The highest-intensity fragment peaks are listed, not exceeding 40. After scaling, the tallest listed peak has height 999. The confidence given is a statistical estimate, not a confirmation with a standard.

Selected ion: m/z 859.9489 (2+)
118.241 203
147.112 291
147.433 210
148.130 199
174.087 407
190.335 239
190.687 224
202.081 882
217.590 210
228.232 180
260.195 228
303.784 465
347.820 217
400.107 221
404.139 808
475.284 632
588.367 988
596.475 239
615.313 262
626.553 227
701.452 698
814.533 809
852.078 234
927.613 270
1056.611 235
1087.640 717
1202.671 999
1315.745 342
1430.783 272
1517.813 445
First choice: NSSDLDC[Carbamidomethyl]ILILNTIK - 0.99
Formula: C73H127N19O26S | Monoisotopic mass: 1717.8920 Da | Bonds covered: 12 of 14 | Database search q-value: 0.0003 | From protein: 2'-5'-oligoadenylate synthase 1-like (LOC116306184, A0A6P8IXH5) | Neutral mass: 1717.883 Da | Order taken from the database: N1-S2, N12-T13
Peak identities: y1 147.112 | a2 174.087 | b2 202.081 | y2 260.195 | b4 404.139 | y4 475.284 | y5 588.367 | y6 701.452 | y7 814.533 | y8 927.613 | y9 1087.640 | y10 1202.671 | y11 1315.745 | y12 1430.783 | y13 1517.813

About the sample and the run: The specimen is from Actinia fragacea. Proteome survey of the sea anemone Actinia fragacea, comparing the venomous nematocyst extract with four tissues (acrorhagi, tentacles, mesenteric filaments, column) and mucus secretion. Nematocysts were isolated from pooled tentacles of specimen batches, and tissues and mucus were dissected from three specimens, to catalogue toxins, antimicrobial peptides and other bioactive proteins. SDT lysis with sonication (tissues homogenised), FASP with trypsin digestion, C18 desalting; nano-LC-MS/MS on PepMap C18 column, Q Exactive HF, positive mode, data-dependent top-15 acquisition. Digestion: trypsin. Acquisition: HCD on Q Exactive HF.